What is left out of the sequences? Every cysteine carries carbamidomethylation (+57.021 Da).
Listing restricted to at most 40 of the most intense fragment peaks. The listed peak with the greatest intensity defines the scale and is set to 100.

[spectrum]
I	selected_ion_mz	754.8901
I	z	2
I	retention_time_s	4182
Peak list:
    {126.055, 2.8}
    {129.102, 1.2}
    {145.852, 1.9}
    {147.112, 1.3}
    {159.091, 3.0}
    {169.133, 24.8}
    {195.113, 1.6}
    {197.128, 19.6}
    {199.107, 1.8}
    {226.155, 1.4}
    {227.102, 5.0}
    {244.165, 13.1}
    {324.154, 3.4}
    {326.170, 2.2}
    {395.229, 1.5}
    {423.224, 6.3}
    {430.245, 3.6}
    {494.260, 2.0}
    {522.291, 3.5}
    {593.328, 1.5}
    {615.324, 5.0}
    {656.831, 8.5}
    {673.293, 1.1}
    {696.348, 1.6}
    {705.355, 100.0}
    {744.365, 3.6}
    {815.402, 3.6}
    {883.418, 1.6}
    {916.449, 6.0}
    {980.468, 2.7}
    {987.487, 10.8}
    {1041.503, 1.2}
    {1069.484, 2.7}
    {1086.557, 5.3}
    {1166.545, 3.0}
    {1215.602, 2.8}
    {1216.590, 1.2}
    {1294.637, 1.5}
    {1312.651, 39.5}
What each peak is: 147.112 [y1 +K], 244.165 [y2 +P], 430.245 [y3 +W], 615.324 [y5 +GQ], 744.365 [y6 +E], 815.402 [y7 +A], 916.449 [y8 +T], 987.487 [y9 +A], 1086.557 [y10 +V], 1215.602 [y11 +E], 1312.651 [y12 +P], 656.831 [y12^2+], 705.355 [y13^2+ +P], 197.128 [b2 +VP], 423.224 [b4 +PE], 522.291 [b5 +V], 593.328 [b6 +A], 129.102 [y1-H2O], 226.155 [y2-H2O], 1294.637 [y12-H2O], 696.348 [y13-H2O^2+], 169.133 [a2], 395.229 [a4], 195.113 [internal-PP], 199.107 [internal-PE-CO], 227.102 [internal-PE], 324.154 [internal-PPE], 326.170 [internal-PEV], 494.260 [internal-PPEVA], 159.091 [imm(W)]
Candidate: VPPEVATAEGQWPK, 99%
Modifications: none | Chemical formula: C69H105N17O21 | Theoretical neutral mass: 1507.7671 Da | Mass error: -1.0 ppm | Matched intensity: 94% | Bonds covered: 12 of 13 | Protein's organism: Marchantia polymorpha | Order not shown by the fragments: G10-Q11

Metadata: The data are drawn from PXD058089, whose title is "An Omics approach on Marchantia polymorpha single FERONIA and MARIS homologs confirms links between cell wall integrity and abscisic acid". The specimen is from Marchantia polymorpha. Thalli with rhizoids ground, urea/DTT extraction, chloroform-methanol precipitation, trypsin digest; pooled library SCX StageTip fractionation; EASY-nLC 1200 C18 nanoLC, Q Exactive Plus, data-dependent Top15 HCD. Experimental condition: run type: fraction series; material: thallus with rhizoids; pooled conditions: Tak-1, Tak-2, Mpfer-1, Mpmri-1; extract: strong cation exchange fractionation; fraction: SCX fraction 6. Proteolysis was carried out with trypsin. Mass spectrometer Q Exactive Plus, fragmentation HCD.